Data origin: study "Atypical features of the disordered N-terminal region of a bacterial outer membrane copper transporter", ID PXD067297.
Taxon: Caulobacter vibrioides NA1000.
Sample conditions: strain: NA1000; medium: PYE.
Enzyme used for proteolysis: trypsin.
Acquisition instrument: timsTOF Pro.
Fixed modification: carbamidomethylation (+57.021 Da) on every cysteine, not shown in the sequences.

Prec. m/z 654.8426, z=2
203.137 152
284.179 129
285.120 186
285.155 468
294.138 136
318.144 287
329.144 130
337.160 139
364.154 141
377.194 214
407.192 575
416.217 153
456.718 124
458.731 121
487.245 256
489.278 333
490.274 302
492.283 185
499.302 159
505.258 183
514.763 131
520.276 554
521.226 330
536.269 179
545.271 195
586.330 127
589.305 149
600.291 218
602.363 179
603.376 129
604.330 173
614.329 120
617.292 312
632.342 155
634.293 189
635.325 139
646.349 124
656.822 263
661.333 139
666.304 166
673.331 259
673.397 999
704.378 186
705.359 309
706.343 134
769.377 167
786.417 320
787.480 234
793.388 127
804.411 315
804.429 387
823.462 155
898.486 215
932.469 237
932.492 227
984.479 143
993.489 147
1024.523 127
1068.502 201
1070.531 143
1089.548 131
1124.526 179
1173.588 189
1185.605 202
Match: ATYAINAVQSSLA, 99%
Error: -1.1 ppm; Explained intensity: 33%; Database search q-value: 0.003; Source protein: TonB accessory protein exbB (exbB, A0A0H3CAE9); Taxon: Caulobacter vibrioides; Cleavage: one end was not made by the enzyme; Stretches of unproven order: A1-A4, N6-A7, L12-A13
Assignments:
  203.137 y2
  285.155 int(NAV)
  318.144 b3-H2O
  407.192 b4
  416.217 int(QSSL)
  487.245 y5-H2O
  492.283 a5
  505.258 y5
  520.276 b5
  586.330 y6-H2O
  604.330 y6
  617.292 b6-NH3
  705.359 b7
  786.417 b8-H2O
  804.429 b8
  932.492 b9